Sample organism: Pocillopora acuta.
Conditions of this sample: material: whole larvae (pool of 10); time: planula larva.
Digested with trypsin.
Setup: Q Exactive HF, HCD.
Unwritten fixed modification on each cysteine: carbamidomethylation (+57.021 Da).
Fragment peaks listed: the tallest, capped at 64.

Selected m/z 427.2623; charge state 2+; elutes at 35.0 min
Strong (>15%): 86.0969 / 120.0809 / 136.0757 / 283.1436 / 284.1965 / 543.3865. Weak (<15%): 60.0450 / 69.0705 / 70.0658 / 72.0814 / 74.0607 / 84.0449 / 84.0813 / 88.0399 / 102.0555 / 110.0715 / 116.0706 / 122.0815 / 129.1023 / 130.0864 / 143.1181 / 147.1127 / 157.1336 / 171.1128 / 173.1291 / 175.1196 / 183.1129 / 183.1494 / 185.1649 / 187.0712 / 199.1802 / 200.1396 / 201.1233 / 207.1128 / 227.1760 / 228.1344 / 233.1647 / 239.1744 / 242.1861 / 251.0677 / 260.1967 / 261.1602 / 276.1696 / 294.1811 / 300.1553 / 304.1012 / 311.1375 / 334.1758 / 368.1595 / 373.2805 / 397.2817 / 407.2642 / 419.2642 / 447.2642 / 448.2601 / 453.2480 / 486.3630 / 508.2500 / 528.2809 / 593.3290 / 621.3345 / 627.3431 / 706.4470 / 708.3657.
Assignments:
mz,ion
84.0813,imm K-NH3
86.0969,imm L/I
120.0809,imm F
129.1023,y1-H2O
130.0864,y1-NH3
136.0757,imm Y
143.1181,int GI-CO
147.1127,y1
171.1128,int GI
199.1802,int IL-CO
227.1760,int IL
242.1861,y2-H2O
260.1967,y2
283.1436,a2
284.1965,int GIL
311.1375,b2
334.1758,int YGI
368.1595,b3
373.2805,y3
397.2817,int GILI
486.3630,y4
543.3865,y5
706.4470,y6
Ranking: {"FYGILIK": "99%"}
PTMs: none
Monoisotopic mass: 852.5109 Da
Explained intensity: 74%
Measured neutral mass: 852.510 Da